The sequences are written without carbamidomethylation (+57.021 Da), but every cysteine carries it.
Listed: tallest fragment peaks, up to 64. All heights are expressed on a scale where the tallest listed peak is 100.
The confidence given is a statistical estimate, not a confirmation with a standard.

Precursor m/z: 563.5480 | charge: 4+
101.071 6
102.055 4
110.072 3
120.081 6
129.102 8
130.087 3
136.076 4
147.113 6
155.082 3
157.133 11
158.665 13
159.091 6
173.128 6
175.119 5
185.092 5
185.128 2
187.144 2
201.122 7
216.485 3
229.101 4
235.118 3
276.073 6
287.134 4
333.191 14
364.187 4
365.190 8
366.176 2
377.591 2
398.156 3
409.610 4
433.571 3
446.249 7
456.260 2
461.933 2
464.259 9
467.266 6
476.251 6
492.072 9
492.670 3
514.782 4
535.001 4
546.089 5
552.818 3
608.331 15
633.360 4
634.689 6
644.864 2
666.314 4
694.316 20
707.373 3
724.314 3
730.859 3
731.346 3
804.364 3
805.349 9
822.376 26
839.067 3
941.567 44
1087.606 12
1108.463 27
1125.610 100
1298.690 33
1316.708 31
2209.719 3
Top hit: ARFAKPVYPGQTLQTEMWK
Posterior probability: 99%
Calculated monoisotopic mass: 2250.1619 Da
Error: +0.4 ppm
Matched intensity: 39%
Backbone bonds with an ion: 9 of 18
Species: Homo sapiens
Precursor neutral mass: 2250.163 Da
Order not fixed by the main ion series: A1-A4, K5-Y8, P9-G10, T15-M17
Assignments:
* 101.071 = Q immonium
* 102.055 = E immonium
* 120.081 = F immonium
* 129.102 = y1-H2O
* 130.087 = y1-NH3
* 136.076 = Y immonium
* 147.113 = y1
* 159.091 = W immonium
* 287.134 = int(GQT)
* 333.191 = y2
* 446.249 = b4
* 467.266 = b8(2+)
* 608.331 = b11(2+)
* 694.316 = y5
* 804.364 = y6-H2O
* 805.349 = y6-NH3
* 822.376 = y6
* 1087.606 = b10
* 1298.690 = b12-H2O
* 1316.708 = b12

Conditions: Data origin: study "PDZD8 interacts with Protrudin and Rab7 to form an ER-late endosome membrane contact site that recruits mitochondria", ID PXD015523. The sample material stems from Homo sapiens. Peptides were generated by digestion with trypsin. MS used: Q Exactive Plus. Fragment m/z values are singly charged equivalents where a charge could be assigned, and as recorded otherwise.